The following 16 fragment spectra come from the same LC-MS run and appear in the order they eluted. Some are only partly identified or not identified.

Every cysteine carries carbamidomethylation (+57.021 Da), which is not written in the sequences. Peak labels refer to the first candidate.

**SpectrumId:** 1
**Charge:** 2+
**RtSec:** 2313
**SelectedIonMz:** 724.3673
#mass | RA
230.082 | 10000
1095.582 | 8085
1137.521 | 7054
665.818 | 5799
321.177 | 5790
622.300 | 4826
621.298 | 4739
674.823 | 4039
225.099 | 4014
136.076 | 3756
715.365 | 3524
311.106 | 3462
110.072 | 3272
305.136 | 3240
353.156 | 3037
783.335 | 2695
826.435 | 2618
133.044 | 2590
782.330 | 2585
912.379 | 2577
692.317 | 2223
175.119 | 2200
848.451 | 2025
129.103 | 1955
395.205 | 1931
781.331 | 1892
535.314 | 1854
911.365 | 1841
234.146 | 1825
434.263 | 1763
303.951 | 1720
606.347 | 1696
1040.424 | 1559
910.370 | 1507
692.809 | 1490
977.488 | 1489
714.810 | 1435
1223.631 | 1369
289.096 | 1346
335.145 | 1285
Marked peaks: 175.119 [y1]; 826.435 [y7]; 1095.582 [y10]; 1223.631 [y11]; 225.099 [b2]; 353.156 [b3]; 622.300 [b6]; 335.145 [b3-H2O]; 715.365 [prec-H2O^2]; 110.072 [imm(H)]
Best candidate: HSQPATPTPLQN[Deamidated]R, 0.50 or HSQPATPTPLQ[Deamidated]NR, 0.10

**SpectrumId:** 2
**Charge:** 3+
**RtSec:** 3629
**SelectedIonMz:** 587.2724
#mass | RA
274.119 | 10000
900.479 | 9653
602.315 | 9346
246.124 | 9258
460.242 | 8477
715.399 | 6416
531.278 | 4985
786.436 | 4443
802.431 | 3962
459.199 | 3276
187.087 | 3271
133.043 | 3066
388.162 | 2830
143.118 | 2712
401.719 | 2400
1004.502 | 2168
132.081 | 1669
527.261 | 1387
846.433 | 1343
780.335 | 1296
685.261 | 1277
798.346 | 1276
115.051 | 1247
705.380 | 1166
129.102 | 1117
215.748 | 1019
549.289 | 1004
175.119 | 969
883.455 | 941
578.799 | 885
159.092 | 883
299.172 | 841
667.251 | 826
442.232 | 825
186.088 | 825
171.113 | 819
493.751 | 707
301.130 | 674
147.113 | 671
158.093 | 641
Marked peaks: 147.113 [y1]; 549.289 [y5]; 705.380 [y7]; 802.431 [y8]; 401.719 [y8^2]; 685.261 [b6]; 798.346 [b7]; 129.102 [y1-H2O]; 531.278 [y5-H2O]; 667.251 [b6-H2O]; 780.335 [b7-H2O]; 133.043 [imm(C(cam))]
Best candidate: DAMHETLCPGVTDVSK, 0.90
Monoisotopic mass: 1758.7917 Da; Explained intensity: 21%

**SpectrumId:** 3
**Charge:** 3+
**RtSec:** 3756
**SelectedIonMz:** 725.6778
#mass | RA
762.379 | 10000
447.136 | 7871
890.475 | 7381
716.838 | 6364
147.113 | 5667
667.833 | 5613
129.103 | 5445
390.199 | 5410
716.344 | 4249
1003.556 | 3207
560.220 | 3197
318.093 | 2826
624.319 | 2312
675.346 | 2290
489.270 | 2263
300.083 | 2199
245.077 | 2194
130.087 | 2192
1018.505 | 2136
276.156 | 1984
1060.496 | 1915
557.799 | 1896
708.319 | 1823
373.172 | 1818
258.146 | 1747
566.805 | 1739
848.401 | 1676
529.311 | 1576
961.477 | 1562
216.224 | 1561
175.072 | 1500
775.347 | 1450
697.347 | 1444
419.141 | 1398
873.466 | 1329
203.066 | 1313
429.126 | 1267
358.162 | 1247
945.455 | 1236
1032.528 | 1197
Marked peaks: 147.113 [y1]; 945.455 [y17^2]; 129.103 [y1-H2O]; 130.087 [y1-NH3]; 716.344 [y6-NH3]; 258.146 [a3]
Best candidate: PSTGEVICQVAEGNKEDVDK, 0.55

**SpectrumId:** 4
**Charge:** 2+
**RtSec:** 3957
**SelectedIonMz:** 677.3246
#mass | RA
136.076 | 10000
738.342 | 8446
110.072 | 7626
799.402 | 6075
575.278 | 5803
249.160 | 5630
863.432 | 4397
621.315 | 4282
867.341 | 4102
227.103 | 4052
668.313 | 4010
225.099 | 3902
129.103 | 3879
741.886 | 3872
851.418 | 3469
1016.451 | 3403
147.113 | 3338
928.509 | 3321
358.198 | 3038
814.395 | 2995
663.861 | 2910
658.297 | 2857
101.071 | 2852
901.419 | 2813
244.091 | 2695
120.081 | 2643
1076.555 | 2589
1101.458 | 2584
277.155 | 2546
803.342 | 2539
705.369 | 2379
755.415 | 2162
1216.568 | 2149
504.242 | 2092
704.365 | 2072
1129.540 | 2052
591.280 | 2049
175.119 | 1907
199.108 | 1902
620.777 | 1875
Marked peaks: 147.113 [y1]; 658.297 [y5]; 814.395 [y7]; 901.419 [y8]; 1016.451 [y9]; 1129.540 [y10]; 129.103 [y1-H2O]; 668.313 [prec-H2O^2]; 110.072 [imm(H)]
Best candidate: Q[Ammonia-loss]LLDSGVCHVDK, 0.75

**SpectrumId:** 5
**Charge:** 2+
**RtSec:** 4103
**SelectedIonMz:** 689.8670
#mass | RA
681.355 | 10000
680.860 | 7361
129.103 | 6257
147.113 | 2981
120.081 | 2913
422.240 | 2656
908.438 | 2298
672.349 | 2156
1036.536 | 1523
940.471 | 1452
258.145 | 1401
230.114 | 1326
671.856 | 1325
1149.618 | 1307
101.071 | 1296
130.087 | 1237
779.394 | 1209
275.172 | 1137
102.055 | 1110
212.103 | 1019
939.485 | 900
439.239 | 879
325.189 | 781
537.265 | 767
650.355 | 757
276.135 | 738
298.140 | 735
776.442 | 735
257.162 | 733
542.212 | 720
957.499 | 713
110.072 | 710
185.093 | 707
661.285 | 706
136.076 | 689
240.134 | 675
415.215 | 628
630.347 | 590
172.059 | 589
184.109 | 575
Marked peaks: 147.113 [y1]; 275.172 [y2]; 422.240 [y3]; 537.265 [y4]; 650.355 [y5]; 779.394 [y6]; 908.438 [y7]; 1036.536 [y8]; 1149.618 [y9]; 230.114 [b2]; 957.499 [b8]; 129.103 [y1-H2O]; 130.087 [y1-NH3]; 257.162 [y2-H2O]; 258.145 [y2-NH3]; 212.103 [b2-H2O]; 325.189 [b3-H2O]; 939.485 [b8-H2O]; 940.471 [b8-NH3]; 101.071 [a1]; 680.860 [prec-H2O^2]; 681.355 [prec-NH3^2]; 276.135 [internal FQ]; 102.055 [imm(E)]; 120.081 [imm(F)]
Best candidate: QTLKEELDFQK, 0.99
Monoisotopic mass: 1377.7140 Da; Explained intensity: 81%

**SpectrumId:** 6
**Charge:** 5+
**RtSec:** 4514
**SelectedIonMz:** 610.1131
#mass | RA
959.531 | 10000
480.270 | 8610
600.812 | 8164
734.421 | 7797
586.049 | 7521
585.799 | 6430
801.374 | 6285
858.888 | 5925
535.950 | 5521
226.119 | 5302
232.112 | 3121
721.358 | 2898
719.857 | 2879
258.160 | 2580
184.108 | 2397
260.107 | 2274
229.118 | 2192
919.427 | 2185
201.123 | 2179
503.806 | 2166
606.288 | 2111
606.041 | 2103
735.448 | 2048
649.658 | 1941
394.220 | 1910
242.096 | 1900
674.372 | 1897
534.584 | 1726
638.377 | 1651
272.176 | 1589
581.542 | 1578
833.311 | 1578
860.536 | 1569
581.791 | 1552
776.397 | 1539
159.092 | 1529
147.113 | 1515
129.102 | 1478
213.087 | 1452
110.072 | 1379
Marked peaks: 719.857 [y13^2]; 776.397 [y14^2]; 258.160 [a2]; 110.072 [imm(H)]; 159.092 [imm(W)]
Best candidate: WVGGKHPCFIIAEIGQN[Deamidated]HQGDIDVAKR, 0.35 or WVGGKHPCFIIAEIGQNHQ[Deamidated]GDIDVAKR, 0.05 or WVGGKHPCFIIAEIGQ[Deamidated]NHQGDIDVAKR, 0.05

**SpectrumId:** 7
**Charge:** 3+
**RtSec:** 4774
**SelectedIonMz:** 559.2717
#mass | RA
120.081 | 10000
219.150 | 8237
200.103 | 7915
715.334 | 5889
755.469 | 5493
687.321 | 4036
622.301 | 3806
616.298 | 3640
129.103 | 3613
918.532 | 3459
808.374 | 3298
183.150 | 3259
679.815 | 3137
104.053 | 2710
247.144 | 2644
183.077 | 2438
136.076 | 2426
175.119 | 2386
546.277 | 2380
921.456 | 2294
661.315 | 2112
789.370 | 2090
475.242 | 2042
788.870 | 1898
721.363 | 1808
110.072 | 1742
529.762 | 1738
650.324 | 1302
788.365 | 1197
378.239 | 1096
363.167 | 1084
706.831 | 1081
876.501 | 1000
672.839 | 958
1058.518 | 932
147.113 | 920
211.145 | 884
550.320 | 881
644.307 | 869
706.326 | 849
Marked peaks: 175.119 [y1]; 546.277 [y4]; 808.374 [y6]; 921.456 [y7]; 1058.518 [y8]; 529.762 [y8^2]; 622.301 [y10^2]; 679.815 [y11^2]; 715.334 [y12^2]; 788.870 [y13^2]; 247.144 [b2]; 706.326 [y12-H2O^2]; 219.150 [a2]; 110.072 [imm(H)]; 120.081 [imm(F)]; 706.831 [y12-H2O^2 13C]; 789.370 [y13^2 13C]
Best candidate: VFAN[Deamidated]GQHLFDFSHR, 0.99
Monoisotopic mass: 1674.7903 Da; Explained intensity: 50%

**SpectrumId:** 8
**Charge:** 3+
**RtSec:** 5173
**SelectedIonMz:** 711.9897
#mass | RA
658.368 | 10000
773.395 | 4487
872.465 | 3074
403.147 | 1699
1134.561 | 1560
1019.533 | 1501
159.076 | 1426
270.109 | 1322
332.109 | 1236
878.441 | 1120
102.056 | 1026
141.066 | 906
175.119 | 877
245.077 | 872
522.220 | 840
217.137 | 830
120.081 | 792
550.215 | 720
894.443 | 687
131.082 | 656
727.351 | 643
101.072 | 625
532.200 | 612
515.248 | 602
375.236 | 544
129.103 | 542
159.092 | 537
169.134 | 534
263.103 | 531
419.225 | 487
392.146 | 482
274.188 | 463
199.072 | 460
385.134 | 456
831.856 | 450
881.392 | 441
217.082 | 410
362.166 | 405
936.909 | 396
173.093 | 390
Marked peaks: 175.119 [y1]; 727.351 [y6]; 831.856 [y14^2]; 881.392 [y15^2]; 936.909 [y16-NH3^2]; 217.137 [a2]; 101.072 [imm(Q)]; 159.092 [imm(W)]
Best candidate: IMQVN[Deamidated]GWDMTMVTHDQAR, 0.50

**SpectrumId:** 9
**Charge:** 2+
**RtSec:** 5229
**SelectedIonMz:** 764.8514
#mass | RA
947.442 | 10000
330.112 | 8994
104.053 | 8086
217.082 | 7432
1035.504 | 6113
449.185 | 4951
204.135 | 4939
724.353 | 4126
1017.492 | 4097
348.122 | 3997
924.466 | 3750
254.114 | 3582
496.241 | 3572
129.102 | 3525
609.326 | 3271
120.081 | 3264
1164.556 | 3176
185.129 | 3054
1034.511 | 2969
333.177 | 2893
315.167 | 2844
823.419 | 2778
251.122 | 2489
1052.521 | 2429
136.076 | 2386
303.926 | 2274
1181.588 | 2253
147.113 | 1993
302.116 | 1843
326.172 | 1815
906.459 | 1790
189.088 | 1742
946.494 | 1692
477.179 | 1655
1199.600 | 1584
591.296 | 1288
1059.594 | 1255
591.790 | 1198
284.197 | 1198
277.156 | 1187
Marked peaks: 147.113 [y1]; 204.135 [y2]; 333.177 [y3]; 496.241 [y4]; 609.326 [y5]; 724.353 [y6]; 823.419 [y7]; 906.459 [y8]; 1034.511 [y9]; 1181.588 [y10]; 591.296 [y10^2]; 217.082 [b2]; 348.122 [b3]; 129.102 [y1-H2O]; 315.167 [y3-H2O]; 1017.492 [y9-NH3]; 1164.556 [y10-NH3]; 330.112 [b3-H2O]; 477.179 [b4-H2O]; 189.088 [a2]; 277.156 [internal LY]; 104.053 [imm(M)]; 120.081 [imm(F)]; 136.076 [imm(Y)]
Best candidate: TDMFQT[Dehydrated]VDLYEGK, 0.55

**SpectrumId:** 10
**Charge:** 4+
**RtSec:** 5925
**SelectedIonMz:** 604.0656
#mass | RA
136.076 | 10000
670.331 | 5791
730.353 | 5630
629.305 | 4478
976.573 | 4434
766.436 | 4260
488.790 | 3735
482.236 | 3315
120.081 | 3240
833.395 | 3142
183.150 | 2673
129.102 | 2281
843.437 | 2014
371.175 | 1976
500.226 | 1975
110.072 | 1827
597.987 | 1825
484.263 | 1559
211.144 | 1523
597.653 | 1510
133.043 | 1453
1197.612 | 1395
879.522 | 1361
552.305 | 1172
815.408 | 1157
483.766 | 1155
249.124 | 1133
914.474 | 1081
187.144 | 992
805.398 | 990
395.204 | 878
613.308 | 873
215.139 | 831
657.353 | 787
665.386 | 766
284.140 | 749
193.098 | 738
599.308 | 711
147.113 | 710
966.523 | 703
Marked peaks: no ion series assigned
Best candidate: unidentified

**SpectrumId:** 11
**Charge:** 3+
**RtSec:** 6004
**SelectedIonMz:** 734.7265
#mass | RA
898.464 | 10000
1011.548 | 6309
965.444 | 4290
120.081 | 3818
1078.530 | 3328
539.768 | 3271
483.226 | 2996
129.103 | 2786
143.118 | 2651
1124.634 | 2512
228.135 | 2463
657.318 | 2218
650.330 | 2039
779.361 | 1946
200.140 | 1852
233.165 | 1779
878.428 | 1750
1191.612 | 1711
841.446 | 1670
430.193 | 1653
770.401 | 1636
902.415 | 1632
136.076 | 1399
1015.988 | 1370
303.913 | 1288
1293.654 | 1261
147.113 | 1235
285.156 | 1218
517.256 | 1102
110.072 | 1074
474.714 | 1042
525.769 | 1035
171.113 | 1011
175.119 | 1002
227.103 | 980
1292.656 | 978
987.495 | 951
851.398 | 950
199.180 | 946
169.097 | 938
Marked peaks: 147.113 [y1]; 430.193 [y4]; 657.318 [y6]; 770.401 [y7]; 841.446 [y8]; 898.464 [y9]; 1011.548 [y10]; 1124.634 [y11]; 650.330 [b6]; 851.398 [b8]; 965.444 [b9]; 483.226 [b9^2]; 1078.530 [b10]; 539.768 [b10^2]; 1191.612 [b11]; 129.103 [y1-H2O]; 474.714 [b9-NH3^2]; 143.118 [internal IG-CO]; 171.113 [internal IG]; 200.140 [internal NI-CO]; 228.135 [internal NI]; 110.072 [imm(H)]
Best candidate: GHLDNISNNLLIGAINIEN[Ammonia-loss]GK, 0.60 or GHLDNISNNLLIGAIN[Ammonia-loss]IENGK, 0.05

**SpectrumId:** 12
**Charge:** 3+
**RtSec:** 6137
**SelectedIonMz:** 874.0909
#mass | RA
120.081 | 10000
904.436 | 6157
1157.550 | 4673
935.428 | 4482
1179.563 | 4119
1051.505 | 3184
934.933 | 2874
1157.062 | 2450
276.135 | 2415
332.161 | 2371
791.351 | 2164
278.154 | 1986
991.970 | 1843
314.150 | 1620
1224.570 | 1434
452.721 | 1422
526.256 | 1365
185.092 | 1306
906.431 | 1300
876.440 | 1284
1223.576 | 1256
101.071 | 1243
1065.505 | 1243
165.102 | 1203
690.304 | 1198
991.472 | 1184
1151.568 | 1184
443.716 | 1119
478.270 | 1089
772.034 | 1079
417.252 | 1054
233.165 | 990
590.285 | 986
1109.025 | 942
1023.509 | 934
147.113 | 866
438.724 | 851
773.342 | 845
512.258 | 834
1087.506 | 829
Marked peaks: no ion series assigned
Best candidate: not identified

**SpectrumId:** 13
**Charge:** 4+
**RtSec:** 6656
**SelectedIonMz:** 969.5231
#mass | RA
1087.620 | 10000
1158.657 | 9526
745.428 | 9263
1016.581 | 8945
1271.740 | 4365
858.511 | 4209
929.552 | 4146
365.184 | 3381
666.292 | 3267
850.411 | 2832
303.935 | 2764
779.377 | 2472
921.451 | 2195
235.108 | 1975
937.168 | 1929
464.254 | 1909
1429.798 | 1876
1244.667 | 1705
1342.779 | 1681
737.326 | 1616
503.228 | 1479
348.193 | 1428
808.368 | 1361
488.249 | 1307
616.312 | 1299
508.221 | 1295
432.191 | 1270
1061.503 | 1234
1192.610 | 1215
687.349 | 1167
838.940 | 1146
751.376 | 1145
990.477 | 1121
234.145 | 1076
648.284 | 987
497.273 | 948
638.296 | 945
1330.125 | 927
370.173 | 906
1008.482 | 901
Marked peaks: no ion series assigned
Best candidate: unidentified

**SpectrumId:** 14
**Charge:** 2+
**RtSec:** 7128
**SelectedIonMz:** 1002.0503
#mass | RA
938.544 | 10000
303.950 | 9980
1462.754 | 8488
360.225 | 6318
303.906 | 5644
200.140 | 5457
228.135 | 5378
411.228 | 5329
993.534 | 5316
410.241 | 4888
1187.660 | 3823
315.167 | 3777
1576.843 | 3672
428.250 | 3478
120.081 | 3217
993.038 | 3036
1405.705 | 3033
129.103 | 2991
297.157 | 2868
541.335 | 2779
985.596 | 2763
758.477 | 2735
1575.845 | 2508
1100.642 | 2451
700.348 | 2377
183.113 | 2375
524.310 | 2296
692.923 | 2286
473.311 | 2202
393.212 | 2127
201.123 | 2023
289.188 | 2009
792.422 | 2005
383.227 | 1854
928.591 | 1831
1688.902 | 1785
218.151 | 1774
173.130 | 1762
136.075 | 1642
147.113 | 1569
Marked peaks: 147.113 [y1]; 218.151 [y2]; 289.188 [y3]; 360.225 [y4]; 473.311 [y5]; 758.477 [y8]; 928.591 [y10]; 985.596 [y11]; 1100.642 [y12]; 1187.660 [y13]; 1462.754 [y15]; 1575.845 [y16]; 1688.902 [y17]; 228.135 [b2]; 315.167 [b3]; 428.250 [b4]; 541.335 [b5]; 129.103 [y1-H2O]; 201.123 [y2-NH3]; 297.157 [b3-H2O]; 410.241 [b4-H2O]; 411.228 [b4-NH3]; 524.310 [b5-NH3]; 200.140 [a2]; 993.038 [prec-H2O^2]; 993.534 [prec-NH3^2]; 1576.843 [y16 13C]
Best candidate: QVSLLGW[Dioxidation]SDGGITALIAAAK, 0.85
Monoisotopic mass: 2002.0735 Da; Explained intensity: 66%

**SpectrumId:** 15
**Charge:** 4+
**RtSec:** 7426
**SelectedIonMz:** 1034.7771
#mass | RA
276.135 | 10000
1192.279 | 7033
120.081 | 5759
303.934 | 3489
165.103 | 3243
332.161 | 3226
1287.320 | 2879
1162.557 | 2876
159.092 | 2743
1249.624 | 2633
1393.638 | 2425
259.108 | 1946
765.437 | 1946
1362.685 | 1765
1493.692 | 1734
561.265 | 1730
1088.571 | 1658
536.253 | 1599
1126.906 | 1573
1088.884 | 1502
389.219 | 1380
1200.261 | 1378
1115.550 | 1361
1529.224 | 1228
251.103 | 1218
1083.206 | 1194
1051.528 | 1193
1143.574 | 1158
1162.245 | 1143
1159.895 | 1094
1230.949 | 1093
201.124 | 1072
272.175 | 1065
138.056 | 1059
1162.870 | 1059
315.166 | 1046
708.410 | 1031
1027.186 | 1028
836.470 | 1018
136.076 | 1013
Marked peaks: 1362.685 [y23^2]; 1027.186 [y26^3]; 1088.884 [y28^3]; 1230.949 [y32^3]; 276.135 [b2]; 389.219 [b3]; 561.265 [b5]; 259.108 [b2-NH3]; 120.081 [imm(F)]; 136.076 [imm(Y)]; 159.092 [imm(W)]
Best candidate: FQLGDPTLNALEIWGAEYQESN[Deamidated]ALLLRPSDRDFLSR, 0.25 or FQLGDPTLN[Deamidated]ALEIWGAEYQESNALLLRPSDRDFLSR, 0.05

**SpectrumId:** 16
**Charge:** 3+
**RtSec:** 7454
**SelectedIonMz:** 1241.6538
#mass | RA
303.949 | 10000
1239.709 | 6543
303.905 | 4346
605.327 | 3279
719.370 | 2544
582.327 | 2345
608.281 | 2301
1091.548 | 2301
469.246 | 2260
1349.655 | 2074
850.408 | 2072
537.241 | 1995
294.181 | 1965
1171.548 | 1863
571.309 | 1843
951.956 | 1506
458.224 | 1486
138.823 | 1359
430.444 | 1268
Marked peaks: 294.181 [y2]; 605.327 [y5]; 719.370 [y6]; 850.408 [y7]; 1091.548 [y9]; 458.224 [b4]; 571.309 [b5]; 1239.709 [b11]; 582.327 [internal PGSINI]
Best candidate: NTLEILEQGKIPGSINIPLDEVGEALQMNPVDFK as its M+1 isotope, 0.50 or NTLEILEQGKIPGSINIPLDEVGEALQ[Deamidated]MNPVDFK, 0.05

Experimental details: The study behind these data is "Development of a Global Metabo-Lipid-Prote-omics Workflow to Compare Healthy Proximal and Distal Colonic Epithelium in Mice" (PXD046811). The specimen is from Mus musculus. Conditions of this sample: genotype: wild type; health: healthy. The protein sample was treated with trypsin for digestion. Fragment spectra were generated by HCD and measured on Q Exactive HF-X.